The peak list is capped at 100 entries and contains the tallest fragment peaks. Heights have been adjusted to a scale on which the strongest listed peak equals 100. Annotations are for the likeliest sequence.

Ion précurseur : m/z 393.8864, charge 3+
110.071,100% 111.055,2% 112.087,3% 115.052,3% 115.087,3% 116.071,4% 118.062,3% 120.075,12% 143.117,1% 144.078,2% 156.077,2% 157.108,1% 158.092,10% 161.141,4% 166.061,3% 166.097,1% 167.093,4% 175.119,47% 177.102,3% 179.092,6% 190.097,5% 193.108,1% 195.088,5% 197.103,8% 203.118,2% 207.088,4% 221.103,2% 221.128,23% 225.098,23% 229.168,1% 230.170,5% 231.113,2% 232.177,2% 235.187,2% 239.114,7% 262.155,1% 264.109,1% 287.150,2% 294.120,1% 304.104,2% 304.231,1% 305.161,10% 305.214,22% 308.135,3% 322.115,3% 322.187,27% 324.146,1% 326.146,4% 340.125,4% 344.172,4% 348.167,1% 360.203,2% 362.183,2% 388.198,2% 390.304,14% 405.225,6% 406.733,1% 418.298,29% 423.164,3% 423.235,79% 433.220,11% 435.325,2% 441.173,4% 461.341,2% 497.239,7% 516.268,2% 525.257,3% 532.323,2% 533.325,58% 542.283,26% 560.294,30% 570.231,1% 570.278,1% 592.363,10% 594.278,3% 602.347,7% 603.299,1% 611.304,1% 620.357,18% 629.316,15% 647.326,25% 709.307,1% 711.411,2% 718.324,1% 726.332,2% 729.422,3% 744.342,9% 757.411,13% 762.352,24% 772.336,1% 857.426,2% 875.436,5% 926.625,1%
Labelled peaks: 175.12 y1; 322.19 y2; 423.24 y3; 560.29 y4; 647.33 y5; 762.35 y6; 418.30 b1; 533.33 b2; 620.36 b3; 757.41 b4; 157.11 y1-H2O; 158.09 y1-NH3; 305.16 y2-NH3; 405.23 y3-H2O; 203.12 y3-H2O(2+); 542.28 y4-H2O; 629.32 y5-H2O; 744.34 y6-H2O; 602.35 b3-H2O; 390.30 a1; 592.36 a3; 729.42 a4; 197.10 int. SH-CO; 207.09 int. SH-H2O; 221.10 int. HT-H2O; 225.10 int. SH; 239.11 int. HT; 308.14 int. SHT-H2O; 322.12 int. DSH-H2O; 326.15 int. SHT; 340.13 int. DSH; 441.17 int. DSHT; 110.07 immonium H; 112.09 immonium R-NH3; 305.21 intact tag
Assignment: [TMTpro]-LDSHTFR (0.99)
Modified residues: a TMTpro tag on the N-terminus
Formula: C46[13C]7H83N13[15N]2O15
Monoisotopic mass: 1178.6369 Da
Intensity explained: 79%
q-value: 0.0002
Measured neutral mass: 1178.637 Da
Residues the ladder does not order: none

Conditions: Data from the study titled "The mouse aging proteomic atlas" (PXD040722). Organism(s): Mus musculus. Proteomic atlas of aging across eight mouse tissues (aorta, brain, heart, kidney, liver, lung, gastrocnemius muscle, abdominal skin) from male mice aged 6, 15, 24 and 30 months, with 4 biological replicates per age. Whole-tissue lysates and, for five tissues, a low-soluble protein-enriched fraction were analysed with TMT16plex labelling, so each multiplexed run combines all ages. The sample: strain: C57BL/6J; genotype: wild type; mixed in run: ages 6, 15, 24 and 30 months. Enzyme used for proteolysis: trypsin. Instrument used: Orbitrap Fusion Lumos.